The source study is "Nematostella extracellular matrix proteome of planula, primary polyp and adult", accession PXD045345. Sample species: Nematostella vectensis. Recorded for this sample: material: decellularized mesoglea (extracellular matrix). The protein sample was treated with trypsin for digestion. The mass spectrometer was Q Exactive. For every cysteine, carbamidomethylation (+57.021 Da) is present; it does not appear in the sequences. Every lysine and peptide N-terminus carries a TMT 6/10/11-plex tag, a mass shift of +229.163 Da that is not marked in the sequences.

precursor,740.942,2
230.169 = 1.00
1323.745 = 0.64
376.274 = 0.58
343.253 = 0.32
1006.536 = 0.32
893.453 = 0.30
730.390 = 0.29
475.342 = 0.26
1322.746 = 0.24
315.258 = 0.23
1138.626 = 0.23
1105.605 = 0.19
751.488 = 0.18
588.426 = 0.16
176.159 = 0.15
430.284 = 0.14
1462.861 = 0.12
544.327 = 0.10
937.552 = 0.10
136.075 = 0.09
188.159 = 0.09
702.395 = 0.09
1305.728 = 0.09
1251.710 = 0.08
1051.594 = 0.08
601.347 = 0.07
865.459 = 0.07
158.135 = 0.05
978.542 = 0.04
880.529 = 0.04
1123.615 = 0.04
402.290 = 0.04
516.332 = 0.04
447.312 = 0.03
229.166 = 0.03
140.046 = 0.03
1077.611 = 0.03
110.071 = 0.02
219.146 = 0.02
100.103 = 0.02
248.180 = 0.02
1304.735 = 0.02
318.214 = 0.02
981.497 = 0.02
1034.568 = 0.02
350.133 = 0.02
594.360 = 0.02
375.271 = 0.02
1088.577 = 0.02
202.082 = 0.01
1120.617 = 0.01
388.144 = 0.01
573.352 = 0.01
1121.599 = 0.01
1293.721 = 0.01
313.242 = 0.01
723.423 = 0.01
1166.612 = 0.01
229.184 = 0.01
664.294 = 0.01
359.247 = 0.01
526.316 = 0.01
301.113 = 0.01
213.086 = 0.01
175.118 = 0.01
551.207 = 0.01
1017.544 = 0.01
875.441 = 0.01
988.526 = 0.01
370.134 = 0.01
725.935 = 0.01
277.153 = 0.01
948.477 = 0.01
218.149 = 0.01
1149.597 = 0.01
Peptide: LSNGEYLVK
Estimated confidence: 99%
Backbone bonds with an ion: 8 of 8; Stretches of unproven order: none
Marked peaks: 376.274 is y1 | 475.342 is y2 | 588.426 is y3 | 751.488 is y4 | 880.529 is y5 | 937.552 is y6 | 1051.594 is y7 | 1138.626 is y8 | 343.253 is b1 | 430.284 is b2 | 544.327 is b3 | 601.347 is b4 | 730.390 is b5 | 893.453 is b6 | 1006.536 is b7 | 1105.605 is b8 | 359.247 is y1-NH3 | 1034.568 is y7-NH3 | 1120.617 is y8-H2O | 1121.599 is y8-NH3 | 526.316 is b3-H2O | 875.441 is b6-H2O | 988.526 is b7-H2O | 1088.577 is b8-NH3 | 315.258 is a1 | 402.290 is a2 | 516.332 is a3 | 573.352 is a4 | 702.395 is a5 | 865.459 is a6 | 978.542 is a7 | 1077.611 is a8 | 202.082 is int(SN) | 277.153 is int(YL) | 301.113 is int(NGE) | 350.133 is int(GEY) | 388.144 is int(SNGE) | 136.075 is imm. Y | 230.169 is cleaved tag